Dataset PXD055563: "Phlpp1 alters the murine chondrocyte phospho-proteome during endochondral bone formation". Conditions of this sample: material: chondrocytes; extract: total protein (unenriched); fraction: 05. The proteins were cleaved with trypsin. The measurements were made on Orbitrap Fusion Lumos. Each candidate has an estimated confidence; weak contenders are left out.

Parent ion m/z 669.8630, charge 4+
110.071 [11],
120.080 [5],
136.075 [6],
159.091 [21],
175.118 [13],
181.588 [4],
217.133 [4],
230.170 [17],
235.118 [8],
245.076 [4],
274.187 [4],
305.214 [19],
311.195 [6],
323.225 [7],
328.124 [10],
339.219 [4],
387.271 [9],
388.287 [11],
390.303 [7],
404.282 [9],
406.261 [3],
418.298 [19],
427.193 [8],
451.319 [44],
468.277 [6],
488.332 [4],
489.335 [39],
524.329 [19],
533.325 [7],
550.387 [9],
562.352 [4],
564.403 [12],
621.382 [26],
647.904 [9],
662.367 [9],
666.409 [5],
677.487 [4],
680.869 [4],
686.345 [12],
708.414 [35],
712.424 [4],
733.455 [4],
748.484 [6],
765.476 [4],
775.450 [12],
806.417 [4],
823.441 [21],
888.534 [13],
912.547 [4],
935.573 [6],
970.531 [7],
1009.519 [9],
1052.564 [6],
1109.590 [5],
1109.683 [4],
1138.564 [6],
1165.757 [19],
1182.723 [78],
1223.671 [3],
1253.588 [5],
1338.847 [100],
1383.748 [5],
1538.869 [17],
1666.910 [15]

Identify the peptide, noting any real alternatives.
[+304.2071]-IAPFK[+304.2071]EEDEWDSPHIVR
P(correct): 0.99

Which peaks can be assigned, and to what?
* 489.335 = b2
* 708.414 = y6
* 621.382 = y5
* 823.441 = y7
* 159.091 = W immonium
* 524.329 = y4
* 418.298 = b1
* 1165.757 = b5
* 305.214 = intact tag
* 1538.869 = b8
* 175.118 = y1
* 110.071 = H immonium
* 387.271 = y3
* 1009.519 = y8
* 647.904 = b6^2
* 390.303 = a1
* 311.195 = y5^2
* 1138.564 = y9
* 1253.588 = y10
* 120.080 = F immonium
* 274.187 = y2
* 712.424 = b7^2
* 806.417 = y7-17
* 733.455 = b4

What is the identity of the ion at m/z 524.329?
The ion observed at m/z 524.329 is y4. It represents the last 4 residues (HIVR), charge 1+.